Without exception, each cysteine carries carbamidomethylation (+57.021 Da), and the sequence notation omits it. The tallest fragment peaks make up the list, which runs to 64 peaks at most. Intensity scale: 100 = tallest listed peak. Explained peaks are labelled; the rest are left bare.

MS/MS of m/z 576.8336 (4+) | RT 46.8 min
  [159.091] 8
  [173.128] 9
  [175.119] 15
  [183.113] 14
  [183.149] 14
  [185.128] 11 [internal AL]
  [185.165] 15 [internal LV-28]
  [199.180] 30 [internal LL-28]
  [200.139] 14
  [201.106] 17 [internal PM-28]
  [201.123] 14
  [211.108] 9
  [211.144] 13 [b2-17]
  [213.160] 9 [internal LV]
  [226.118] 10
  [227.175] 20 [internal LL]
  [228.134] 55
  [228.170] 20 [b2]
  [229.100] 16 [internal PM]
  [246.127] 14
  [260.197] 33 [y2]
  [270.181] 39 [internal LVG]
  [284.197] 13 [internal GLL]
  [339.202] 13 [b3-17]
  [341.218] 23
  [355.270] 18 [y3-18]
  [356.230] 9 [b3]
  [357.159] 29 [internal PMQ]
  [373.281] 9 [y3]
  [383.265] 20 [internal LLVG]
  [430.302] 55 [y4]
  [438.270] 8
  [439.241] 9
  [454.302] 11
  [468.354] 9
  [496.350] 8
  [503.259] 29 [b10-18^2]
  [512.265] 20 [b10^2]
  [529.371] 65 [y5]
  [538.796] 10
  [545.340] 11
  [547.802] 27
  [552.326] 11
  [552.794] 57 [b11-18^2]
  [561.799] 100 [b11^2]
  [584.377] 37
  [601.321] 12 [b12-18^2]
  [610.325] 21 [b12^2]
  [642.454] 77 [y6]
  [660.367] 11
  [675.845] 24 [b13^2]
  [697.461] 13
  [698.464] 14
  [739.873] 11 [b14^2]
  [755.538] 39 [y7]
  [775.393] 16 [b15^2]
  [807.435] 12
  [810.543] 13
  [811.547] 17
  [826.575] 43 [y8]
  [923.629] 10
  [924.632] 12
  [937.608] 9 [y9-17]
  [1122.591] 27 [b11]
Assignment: VKQGADLHSSVPMQALLVGLLK
Posterior probability: 0.99
Modified residues: none
Intensity explained: 68%
Backbone bonds with an ion: 13 of 21
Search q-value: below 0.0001
Taxon: Aliivibrio salmonicida
Neutral mass: 2303.305 Da
Stretches of unproven order: V1-K2, G4-S10, L21-K22
Further peaks fit a co-eluting peptide: INILIPQLVK, charge 2, m/z 575.88; its peaks: b2 at 228.134, b3 at 341.218, b4 at 454.302, y5 at 584.377, y6 at 697.461, y7 at 810.543, y8 at 923.629

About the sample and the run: Taxon: Aliivibrio salmonicida LFI1238. Experimental condition: strain: LFI1238; medium: minimal medium with 1% beta-chitin as sole carbon source; time: mid-exponential phase. Digested with trypsin. Acquisition details: instrument Q Exactive, fragmentation HCD.